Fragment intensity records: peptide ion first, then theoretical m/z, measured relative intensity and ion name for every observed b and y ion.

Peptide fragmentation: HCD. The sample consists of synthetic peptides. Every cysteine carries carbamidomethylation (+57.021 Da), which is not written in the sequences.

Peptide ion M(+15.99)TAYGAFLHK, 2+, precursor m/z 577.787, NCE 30
147.113; 148 y1,
249.090; 999 b2,
284.172; 423 y2,
320.127; 327 b3,
336.695; 15 y6^2,
397.256; 138 y3,
418.227; 97 y7^2,
453.745; 53 y8^2,
483.191; 45 b4,
504.269; 19 y9^2,
504.734; 12 b9^2,
540.212; 14 b5,
544.324; 104 y4,
615.361; 121 y5,
672.383; 835 y6,
835.446; 934 y7,
871.402; 18 b8,
906.483; 816 y8,
1007.531; 195 y9

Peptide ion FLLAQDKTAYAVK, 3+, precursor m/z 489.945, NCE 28
147.113; 72 y1,
159.113; 7 y3^2,
246.181; 27 y2,
261.160; 155 b2,
317.218; 19 y3,
374.244; 10 b3,
448.248; 12 y8^2,
459.258; 15 b8^2,
480.282; 19 y4,
512.277; 74 y9^2,
547.796; 264 y10^2,
551.319; 16 y5,
604.338; 999 y11^2,
652.366; 36 y6,
660.880; 226 y12^2,
780.461; 18 y7,
895.488; 35 y8,
1023.547; 16 y9,
1094.584; 12 y10

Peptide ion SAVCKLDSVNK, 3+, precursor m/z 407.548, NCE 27
131.081; 851 y2^2,
147.113; 96 y1,
159.076; 345 b2,
258.145; 32 b3,
261.156; 159 y2,
338.187; 9 y6^2,
360.224; 32 y3,
402.235; 91 y7^2,
447.256; 170 y4,
482.250; 999 y8^2,
531.784; 860 y9^2,
546.270; 8 b5,
562.283; 217 y5,
567.303; 226 y10^2,
659.354; 17 b6,
675.367; 333 y6,
803.462; 340 y7,
963.493; 84 y8

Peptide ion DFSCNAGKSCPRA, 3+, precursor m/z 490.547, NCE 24
263.103; 98 b2,
295.639; 4 y5^2,
343.209; 21 y3,
350.135; 14 b3,
388.198; 23 y7^2,
423.716; 11 y8^2,
480.738; 52 y9^2,
560.753; 122 y10^2,
590.271; 24 y5,
604.269; 999 y11^2,
677.803; 12 y12^2,
775.388; 12 y7

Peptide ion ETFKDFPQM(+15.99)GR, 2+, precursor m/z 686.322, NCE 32
175.119; 108 y1,
231.098; 197 b2,
232.140; 89 y2,
378.166; 24 b3,
379.176; 51 y3,
497.742; 287 y8^2,
506.261; 27 b4,
507.234; 69 y4,
571.277; 289 y9^2,
604.287; 999 y5,
621.288; 235 b5,
621.800; 103 y10^2,
751.356; 775 y6,
768.356; 130 b6,
866.383; 916 y7,
994.477; 264 y8,
1141.546; 94 y9

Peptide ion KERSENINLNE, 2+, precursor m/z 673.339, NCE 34
148.060; 210 y1,
258.145; 16 b2,
262.103; 769 y2,
315.664; 12 b5^2,
372.685; 176 b6^2,
375.187; 93 y3,
414.246; 79 b3,
429.227; 449 b7^2,
486.249; 999 b8^2,
489.230; 24 y4,
501.278; 19 b4,
542.791; 407 b9^2,
599.812; 128 b10^2,
630.321; 117 b5,
716.357; 26 y6,
744.363; 311 b6,
857.448; 276 b7,
971.490; 558 b8,
1084.575; 163 b9,
1088.533; 20 y9,
1198.617; 18 b10,
1217.576; 12 y10

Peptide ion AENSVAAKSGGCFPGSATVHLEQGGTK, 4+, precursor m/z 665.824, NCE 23
147.113; 75 y1,
201.087; 208 b2,
315.130; 82 b3,
402.162; 74 b4,
435.227; 54 y8^2,
461.241; 169 y14^3,
501.230; 75 b5,
510.263; 50 y15^3,
619.305; 62 y6,
640.290; 46 b13^2,
673.330; 135 y20^3,
691.357; 648 y14^2,
697.009; 205 y21^3,
720.688; 999 y22^3,
753.711; 371 y23^3,
764.891; 73 y15^2,
782.722; 288 y24^3,
820.736; 628 y25^3,
858.432; 110 b9,
873.417; 61 y17^2,
896.420; 50 b19^2,
945.444; 84 y19^2

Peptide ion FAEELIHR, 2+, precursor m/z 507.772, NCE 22
175.119; 306 y1,
219.113; 732 b2,
312.178; 382 y2,
334.198; 30 y5^2,
348.155; 245 b3,
398.719; 676 y6^2,
425.262; 473 y3,
434.238; 529 y7^2,
477.198; 202 b4,
538.346; 359 y4,
590.282; 185 b5,
667.389; 548 y5,
703.366; 87 b6,
796.431; 999 y6,
840.425; 144 b7,
867.468; 235 y7

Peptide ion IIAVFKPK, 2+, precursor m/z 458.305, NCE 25
147.113; 8 y1,
227.175; 353 b2,
244.166; 51 y2,
298.213; 100 b3,
309.702; 2 y5^2,
345.221; 58 y6^2,
372.261; 22 y3,
397.281; 19 b4,
401.763; 87 y7^2,
519.329; 121 y4,
544.349; 8 b5,
618.397; 124 y5,
672.444; 3 b6,
689.434; 999 y6,
802.519; 80 y7